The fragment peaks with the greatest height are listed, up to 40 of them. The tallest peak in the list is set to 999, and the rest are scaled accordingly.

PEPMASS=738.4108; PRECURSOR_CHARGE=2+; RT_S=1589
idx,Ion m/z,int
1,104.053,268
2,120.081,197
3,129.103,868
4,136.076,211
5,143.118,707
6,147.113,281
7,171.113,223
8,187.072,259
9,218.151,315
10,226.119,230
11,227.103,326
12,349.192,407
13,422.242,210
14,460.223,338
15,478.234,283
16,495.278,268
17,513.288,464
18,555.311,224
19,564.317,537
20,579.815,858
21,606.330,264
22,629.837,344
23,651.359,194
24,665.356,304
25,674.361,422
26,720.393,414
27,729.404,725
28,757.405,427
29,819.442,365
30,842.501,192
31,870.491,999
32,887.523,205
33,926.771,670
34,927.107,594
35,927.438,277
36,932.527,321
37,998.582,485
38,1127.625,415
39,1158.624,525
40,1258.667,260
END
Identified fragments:
104.053	immonium M
129.103	y1-H2O
147.113	y1
218.151	y2
349.192	y3
460.223	y4-H2O
478.234	y4
555.311	b9-H2O++
564.317	b9++
606.330	y5
629.837	b10++
665.356	b11++
729.404	prec-H2O++
757.405	b6
870.491	b7
998.582	b8
1127.625	b9
1258.667	b10
First choice: VRMEQIIKEMAK (0.99)
Calculated mass: 1474.8000 Da
Error: +4.8 ppm
Intensity explained: 49%
Cleavages seen: 6 of 11
Organism: Methanococcus maripaludis
Precursor neutral mass: 1474.807 Da
Residues whose order the peaks leave open: V1-I6

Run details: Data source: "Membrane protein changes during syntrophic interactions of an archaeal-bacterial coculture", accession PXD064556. Species listed for the study: Nitratidesulfovibrio vulgaris str. Hildenborough and Methanococcus maripaludis S2. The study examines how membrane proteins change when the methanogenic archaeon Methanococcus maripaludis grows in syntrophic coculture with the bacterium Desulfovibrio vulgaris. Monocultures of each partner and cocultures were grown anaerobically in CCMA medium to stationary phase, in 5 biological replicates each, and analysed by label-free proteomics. Sample details: treatment: monoculture; material: whole cells; medium: CCMA medium, anaerobic, 37 °C; time: stationary phase. The proteins underwent trypsin digestion. Fragmentation was carried out by HCD, with Orbitrap Exploris 480 as the instrument.